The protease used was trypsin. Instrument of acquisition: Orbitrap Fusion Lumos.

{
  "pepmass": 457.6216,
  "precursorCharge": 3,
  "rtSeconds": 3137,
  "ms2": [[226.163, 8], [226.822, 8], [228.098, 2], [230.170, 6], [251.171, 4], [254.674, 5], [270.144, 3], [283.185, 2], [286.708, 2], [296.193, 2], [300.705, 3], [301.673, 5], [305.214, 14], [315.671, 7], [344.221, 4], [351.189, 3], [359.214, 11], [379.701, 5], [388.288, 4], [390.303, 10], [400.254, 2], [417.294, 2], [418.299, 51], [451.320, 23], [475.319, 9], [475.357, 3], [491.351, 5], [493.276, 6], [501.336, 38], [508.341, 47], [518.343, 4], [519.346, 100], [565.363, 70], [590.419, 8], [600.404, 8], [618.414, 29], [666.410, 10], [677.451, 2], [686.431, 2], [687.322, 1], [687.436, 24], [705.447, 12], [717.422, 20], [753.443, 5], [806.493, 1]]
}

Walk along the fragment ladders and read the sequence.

The precursor sits at m/z 457.6216 with charge 3+, so the neutral mass is 1369.843 Da.

y series, read from the C-terminus, beginning at water plus a proton (19.018):
y1 451.320: +432.302 = K(+304.21)
y2 508.341: +57.021 = G
y3 565.363: +57.022 = G
y4 666.410: +101.047 = T
y5 753.443: +87.033 = S
Difference between MH+ and the last y ion: 617.41 = an unresolved gap

b series | from N-terminus | start H+ (1.007):
b1 418.299: +417.292 = L/I with the terminal +304.21
b2 519.346: +101.047 = T
b3 618.414: +99.068 = V
b4 705.447: +87.033 = S
b5 806.493: +101.046 = T
Subtracting water and the last b ion from MH+: 546.35 = perhaps K(+304.21) + N (order unknown)

Result: [+304.2071]-LTVSTGGK[+304.2071], 1369.843 Da (calculated). The masses do not tell L from I, so that choice is not read from the ladders.

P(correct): 0.99
Identified fragments:
mz,ion
451.320,y1
226.163,y1^2
508.341,y2
254.674,y2^2
565.363,y3
283.185,y3^2
666.410,y4
753.443,y5
418.299,b1
519.346,b2
618.414,b3
705.447,b4
806.493,b5
501.336,b2-H2O
600.404,b3-H2O
687.436,b4-H2O
390.303,a1
491.351,a2
590.419,a3
677.451,a4
305.214,whole tag